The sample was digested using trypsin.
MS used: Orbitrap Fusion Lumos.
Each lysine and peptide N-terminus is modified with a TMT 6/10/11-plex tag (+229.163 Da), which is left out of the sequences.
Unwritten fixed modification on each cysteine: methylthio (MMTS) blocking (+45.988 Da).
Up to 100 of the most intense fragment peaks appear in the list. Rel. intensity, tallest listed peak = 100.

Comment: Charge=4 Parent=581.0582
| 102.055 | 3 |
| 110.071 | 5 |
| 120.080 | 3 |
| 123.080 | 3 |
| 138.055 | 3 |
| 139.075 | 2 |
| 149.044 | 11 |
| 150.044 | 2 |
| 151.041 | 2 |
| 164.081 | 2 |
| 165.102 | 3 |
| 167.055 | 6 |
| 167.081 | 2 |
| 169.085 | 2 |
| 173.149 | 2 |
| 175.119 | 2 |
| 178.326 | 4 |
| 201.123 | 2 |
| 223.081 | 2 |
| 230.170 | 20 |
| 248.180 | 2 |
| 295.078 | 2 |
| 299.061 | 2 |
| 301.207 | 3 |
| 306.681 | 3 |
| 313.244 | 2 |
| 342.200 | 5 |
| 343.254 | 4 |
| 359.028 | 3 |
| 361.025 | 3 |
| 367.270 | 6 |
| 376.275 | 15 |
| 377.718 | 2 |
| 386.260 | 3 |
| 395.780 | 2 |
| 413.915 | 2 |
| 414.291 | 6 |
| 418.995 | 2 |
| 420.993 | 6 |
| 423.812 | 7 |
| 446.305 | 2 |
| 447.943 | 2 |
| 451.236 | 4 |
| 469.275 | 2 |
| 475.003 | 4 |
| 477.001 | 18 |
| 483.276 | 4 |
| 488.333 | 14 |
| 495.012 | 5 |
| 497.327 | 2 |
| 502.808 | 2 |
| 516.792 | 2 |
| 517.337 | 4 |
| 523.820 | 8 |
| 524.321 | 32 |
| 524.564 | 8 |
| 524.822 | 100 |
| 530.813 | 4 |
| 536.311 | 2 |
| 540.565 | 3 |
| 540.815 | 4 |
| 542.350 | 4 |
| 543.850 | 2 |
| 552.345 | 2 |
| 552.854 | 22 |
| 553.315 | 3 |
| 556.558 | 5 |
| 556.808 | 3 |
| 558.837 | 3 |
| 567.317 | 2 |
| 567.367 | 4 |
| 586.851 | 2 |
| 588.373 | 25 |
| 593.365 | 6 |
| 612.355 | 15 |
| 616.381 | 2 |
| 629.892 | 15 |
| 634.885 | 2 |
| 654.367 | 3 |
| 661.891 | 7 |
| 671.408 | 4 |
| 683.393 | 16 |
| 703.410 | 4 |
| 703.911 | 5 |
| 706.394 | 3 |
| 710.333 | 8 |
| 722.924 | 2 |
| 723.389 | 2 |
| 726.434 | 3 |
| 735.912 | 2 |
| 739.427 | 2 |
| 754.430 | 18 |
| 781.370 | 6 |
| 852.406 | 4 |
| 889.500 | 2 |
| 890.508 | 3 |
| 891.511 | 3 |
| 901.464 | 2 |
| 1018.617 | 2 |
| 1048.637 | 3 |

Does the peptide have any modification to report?
Yes. To be listed: phosphorylation on T3, oxidation on M7 and oxidation on M8.

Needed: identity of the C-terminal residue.
K (lysine).

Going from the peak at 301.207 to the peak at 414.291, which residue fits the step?
The gap is 113.084, which matches leucine or isoleucine (L/I), residue mass 113.084.

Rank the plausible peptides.
AIT[+79.9663]DAAM[+15.9949]M[+15.9949]AEELKK (prob. 0.99)

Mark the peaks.
376.275	y(1)
367.270	y(2) 2+
423.812	y(3) 2+
488.333	y(4) 2+
552.854	y(5) 2+
588.373	y(6) 2+
661.891	y(7) 2+
301.207	b(1)
414.291	b(2)
710.333	b(4)
781.370	b(5)
852.406	b(6)
543.850	y(5)-H2O 2+
629.892	y(7)-CH4SO 2+
497.327	b(3)-H3PO4
612.355	b(4)-H3PO4
683.393	b(5)-H3PO4
754.430	b(6)-H3PO4
901.464	b(7)-H3PO4
556.558	precursor-H3PO4 4+
102.055	immonium E
230.170	whole tag
556.808	precursor-H3PO4 4+ isotope

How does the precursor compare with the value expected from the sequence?
Against the calculated m/z of 581.0580, the error is +0.4 ppm.

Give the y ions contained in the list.
y1, y2, y3, y4, y5, y6 and y7.